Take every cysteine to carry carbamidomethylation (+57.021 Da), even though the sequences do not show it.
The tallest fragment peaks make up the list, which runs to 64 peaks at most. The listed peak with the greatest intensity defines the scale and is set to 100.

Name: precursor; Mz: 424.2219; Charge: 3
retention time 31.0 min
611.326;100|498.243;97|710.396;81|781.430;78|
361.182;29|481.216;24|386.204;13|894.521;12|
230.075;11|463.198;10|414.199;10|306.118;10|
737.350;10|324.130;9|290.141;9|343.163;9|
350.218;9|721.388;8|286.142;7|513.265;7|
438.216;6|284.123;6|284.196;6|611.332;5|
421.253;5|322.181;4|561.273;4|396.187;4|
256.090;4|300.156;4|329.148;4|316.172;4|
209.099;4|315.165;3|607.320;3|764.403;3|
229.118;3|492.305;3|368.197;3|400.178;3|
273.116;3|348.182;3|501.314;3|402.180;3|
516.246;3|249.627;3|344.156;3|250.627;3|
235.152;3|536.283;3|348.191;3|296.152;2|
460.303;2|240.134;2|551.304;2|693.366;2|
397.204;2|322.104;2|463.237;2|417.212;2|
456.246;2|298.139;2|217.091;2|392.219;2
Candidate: FGGDLAVIHADR
Probability: 0.99
Also possible: none in contention
PTMs: none
Chemical formula: C56H87N17O17
Theoretical neutral mass: 1269.6466 Da
Explained intensity: 74%
Backbone bonds with an ion: 7 of 11
Identified fragments: {"internal-DL": 229.12, "internal-GGD": 230.08, "y4++": 249.63, "y2-NH3": 273.12, "internal-LAV": 284.20, "internal-GDL": 286.14, "y2": 290.14, "internal-DLA": 300.16, "internal-HAD": 324.13, "internal-GGDL": 343.16, "y3-NH3": 344.16, "internal-VIH": 350.22, "y3": 361.18, "y4-NH3": 481.22, "y4": 498.24, "b6": 561.27, "y5": 611.33, "y6-NH3": 693.37, "y6": 710.40, "y7-NH3": 764.40, "y7": 781.43, "y8": 894.52}

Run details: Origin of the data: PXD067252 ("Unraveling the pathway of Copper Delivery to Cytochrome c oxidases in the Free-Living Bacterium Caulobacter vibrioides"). The sample is from Caulobacter vibrioides NA1000. Sample details: strain: NA1000; material: whole cells. Enzyme used for proteolysis: trypsin. Mass spectrometer used: timsTOF Pro.